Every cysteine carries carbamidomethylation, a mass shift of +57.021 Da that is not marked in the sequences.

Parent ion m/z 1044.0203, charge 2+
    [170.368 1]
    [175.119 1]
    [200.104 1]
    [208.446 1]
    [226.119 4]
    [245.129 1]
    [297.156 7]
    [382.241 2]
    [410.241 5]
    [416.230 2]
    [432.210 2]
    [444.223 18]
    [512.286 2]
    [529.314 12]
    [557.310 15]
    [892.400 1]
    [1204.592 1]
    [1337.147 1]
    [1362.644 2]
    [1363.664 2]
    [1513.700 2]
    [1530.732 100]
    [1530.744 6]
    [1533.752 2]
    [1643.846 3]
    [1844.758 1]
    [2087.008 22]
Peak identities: y1+ = 175.119; y12+ = 1204.592; y14+ = 1362.644; y16+ = 1530.732; b2+ = 245.129; b4+ = 444.223; b5+ = 557.310; y16-NH3+ = 1513.700; a4+ = 416.230; a5+ = 529.314; internal QA = 200.104; internal PQ = 226.119; internal PQA = 297.156; internal PQAI = 410.241
Proposed peptide: FPQAIPASACGQGAETVAGVR - 90%
Modifications: only the fixed ones
Elemental formula: C89H143N27O29S
Calculated mass: 2086.0266 Da
Mass error: -0.3 ppm
Bond coverage: 6 of 20
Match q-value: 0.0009
Precursor neutral mass: 2086.026 Da

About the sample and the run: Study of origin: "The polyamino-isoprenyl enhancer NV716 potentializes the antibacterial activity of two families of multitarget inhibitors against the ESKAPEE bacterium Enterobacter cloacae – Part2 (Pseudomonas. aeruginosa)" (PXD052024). The sample comes from Pseudomonas aeruginosa BWHPSA046. Experimental condition: strain: PAO1; material: total cell lysate; extract: streptavidin enrichment of desthiobiotin-clicked proteins. Proteolytic enzyme: trypsin. Measured on Q Exactive Plus. Processing: isotope clusters collapsed and converted to charge 1; other peaks left as measured.